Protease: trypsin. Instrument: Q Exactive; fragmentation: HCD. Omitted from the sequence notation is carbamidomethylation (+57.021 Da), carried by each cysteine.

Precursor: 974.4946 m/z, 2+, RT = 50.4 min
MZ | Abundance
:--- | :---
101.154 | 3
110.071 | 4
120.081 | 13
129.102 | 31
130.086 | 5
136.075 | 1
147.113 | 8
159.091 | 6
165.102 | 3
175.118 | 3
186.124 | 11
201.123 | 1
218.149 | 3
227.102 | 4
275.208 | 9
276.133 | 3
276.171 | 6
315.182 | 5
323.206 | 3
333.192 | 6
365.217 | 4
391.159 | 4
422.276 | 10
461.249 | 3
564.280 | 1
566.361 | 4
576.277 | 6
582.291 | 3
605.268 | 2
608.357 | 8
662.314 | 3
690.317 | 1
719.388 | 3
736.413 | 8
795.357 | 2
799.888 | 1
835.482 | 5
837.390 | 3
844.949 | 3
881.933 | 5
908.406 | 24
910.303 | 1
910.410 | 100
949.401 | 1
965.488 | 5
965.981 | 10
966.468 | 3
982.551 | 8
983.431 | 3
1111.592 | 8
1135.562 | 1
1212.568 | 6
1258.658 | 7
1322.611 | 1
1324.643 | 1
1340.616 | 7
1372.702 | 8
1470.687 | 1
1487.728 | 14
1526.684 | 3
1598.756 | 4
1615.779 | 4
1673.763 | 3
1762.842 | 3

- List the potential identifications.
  {"GKFQDNFEFVQWFKK": "99%"}

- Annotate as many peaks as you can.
  120.081 [F immonium]; 129.102 [y1-H2O]; 130.086 [y1-NH3]; 147.113 [y1]; 159.091 [W immonium]; 186.124 [b2]; 275.208 [y2]; 276.133 [FQ internal]; 276.171 [KF internal]; 315.182 [b3-H2O]; 333.192 [b3]; 391.159 [FQD internal]; 422.276 [y3]; 461.249 [b4]; 576.277 [b5]; 608.357 [y4]; 690.317 [b6]; 719.388 [y5-NH3]; 736.413 [y5]; 799.888 [y12-NH3^2]; 835.482 [y6]; 837.390 [b7]; 881.933 [y13^2]; 949.401 [b8-NH3]; 965.488 [parent-H2O^2]; 965.981 [parent-NH3^2]; 982.551 [y7]; 1111.592 [y8]; 1212.568 [b10]; 1258.658 [y9]; 1322.611 [b11-H2O]; 1340.616 [b11]; 1372.702 [y10]; 1470.687 [y11-NH3]; 1487.728 [y11]; 1598.756 [y12-NH3]; 1615.779 [y12]; 1673.763 [b13]; 1762.842 [y13]